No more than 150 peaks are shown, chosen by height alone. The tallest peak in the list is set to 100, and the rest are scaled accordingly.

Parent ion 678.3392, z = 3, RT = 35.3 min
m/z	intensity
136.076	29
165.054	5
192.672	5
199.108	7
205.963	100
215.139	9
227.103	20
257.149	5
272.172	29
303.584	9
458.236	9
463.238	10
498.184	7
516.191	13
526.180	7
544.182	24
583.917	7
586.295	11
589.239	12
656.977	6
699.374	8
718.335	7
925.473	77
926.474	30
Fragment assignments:
mz,ion
925.47,y8
926.47,y8 iso1
136.08,Y immonium
272.17,y2
227.10,internal-PE
586.30,y5
463.24,y8++
215.14,a2
458.24,y4
699.37,y6
718.34,b7
199.11,internal-PE-CO
Leading candidate: EIITM(+15.99)GGYQVPEIQGEPR 90%
Modified residues: oxidation on M5
Elemental formula: C88H141N23O30S
Calculated monoisotopic mass: 2031.9935 Da
Bond coverage: 6 of 17
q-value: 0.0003
Precursor neutral mass: 2031.996 Da
Residues the ladder does not order: E1-G7, Y8-V10, P11-E12, G15-E16, P17-R18

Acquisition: The sample comes from Pyrococcus furiosus. Sample details: strain: HisOnly; material: His-tag affinity eluate from cell lysate; genotype: plasmid expressing 6xHis-tag only; treatment: pulldown bait: His-tag only (control); time: 12 hours growth; medium: half-strength SME with yeast extract, peptone, pyruvate; setting: 95 °C, anaerobic. Protein cleavage by trypsin. Measured on Q Exactive HF.